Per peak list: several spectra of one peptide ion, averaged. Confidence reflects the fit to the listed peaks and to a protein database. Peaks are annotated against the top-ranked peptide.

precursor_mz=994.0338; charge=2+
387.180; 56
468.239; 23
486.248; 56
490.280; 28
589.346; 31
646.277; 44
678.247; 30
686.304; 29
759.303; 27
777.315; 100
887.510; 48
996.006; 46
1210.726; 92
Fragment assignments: {"490.280": "y4", "589.346": "y5 +V", "887.510": "y8 +NAI", "1210.726": "y11 +PLI", "387.180": "b4", "486.248": "b5 +V", "646.277": "b6 +C[Carbamidomethyl]", "777.315": "b7 +M", "468.239": "b5-H2O", "759.303": "b7-H2O"}
Best candidate: VSAEVC[Carbamidomethyl]MPLINAIVTEIK
Estimated confidence: 0.90
Not ruled out: none
Modifications: carbamidomethylation on C6
Order not fixed by the main ion series: V1-E4, P8-I10, N11-I13, T15-K18

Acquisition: This sample is of Zea mays origin. The data were collected using CID fragmentation.